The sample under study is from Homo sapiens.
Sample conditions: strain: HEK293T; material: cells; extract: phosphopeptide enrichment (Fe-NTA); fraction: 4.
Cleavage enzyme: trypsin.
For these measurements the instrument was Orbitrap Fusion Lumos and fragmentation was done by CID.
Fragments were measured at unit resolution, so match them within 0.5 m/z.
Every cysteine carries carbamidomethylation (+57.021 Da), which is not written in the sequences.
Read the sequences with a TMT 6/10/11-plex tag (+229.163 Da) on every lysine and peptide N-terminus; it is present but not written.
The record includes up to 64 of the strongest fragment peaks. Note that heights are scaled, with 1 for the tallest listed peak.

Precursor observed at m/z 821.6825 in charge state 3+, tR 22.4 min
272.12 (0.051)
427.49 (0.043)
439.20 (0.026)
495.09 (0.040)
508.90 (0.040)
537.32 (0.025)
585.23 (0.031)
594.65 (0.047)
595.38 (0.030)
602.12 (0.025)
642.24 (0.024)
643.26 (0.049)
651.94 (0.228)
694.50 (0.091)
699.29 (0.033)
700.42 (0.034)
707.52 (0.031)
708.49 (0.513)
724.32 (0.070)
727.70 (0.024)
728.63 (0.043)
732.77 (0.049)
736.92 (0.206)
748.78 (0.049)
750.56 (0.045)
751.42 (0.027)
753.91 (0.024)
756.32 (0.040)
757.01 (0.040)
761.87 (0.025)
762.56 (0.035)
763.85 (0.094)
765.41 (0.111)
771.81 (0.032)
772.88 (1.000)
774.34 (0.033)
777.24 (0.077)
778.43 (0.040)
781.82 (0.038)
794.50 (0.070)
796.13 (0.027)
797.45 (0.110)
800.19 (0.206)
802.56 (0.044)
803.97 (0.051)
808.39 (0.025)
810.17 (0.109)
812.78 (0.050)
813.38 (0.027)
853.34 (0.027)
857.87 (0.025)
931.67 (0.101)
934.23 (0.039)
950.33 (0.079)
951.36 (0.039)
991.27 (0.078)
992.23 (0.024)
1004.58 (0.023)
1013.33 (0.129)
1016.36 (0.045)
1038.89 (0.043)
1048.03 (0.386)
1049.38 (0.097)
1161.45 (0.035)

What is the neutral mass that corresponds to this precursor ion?
Using (m/z − 1.00728) × 3, the mass is 2462.026 Da.

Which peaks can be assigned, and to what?
  272.12 y2
  585.23 b3
  594.65 b10^2+
  602.12 y4
  642.24 b4
  651.94 b11^2+
  708.49 b12^2+
  724.32 y13^2+
  736.92 b13^2+
  765.41 b14^2+
  796.13 b6
  797.45 y14-NH3^2+
  853.34 b7
  857.87 b16^2+
  931.67 b17^2+
  934.23 y7
  950.33 y9-H3PO4
  951.36 y9-H3PO4 13C
  991.27 y8
  992.23 y8 13C
  1013.33 b18^2+
  1016.36 b8
  1048.03 y9
  1049.38 y20^2+

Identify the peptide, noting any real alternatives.
HSMGPGGYGDNLGGGQM(+15.99)YS(+79.97)PR
ID confidence: 0.95
Competing matches: HSMGPGGYGDNLGGGQM(+15.99)Y(+79.97)SPR (prob. 0.05)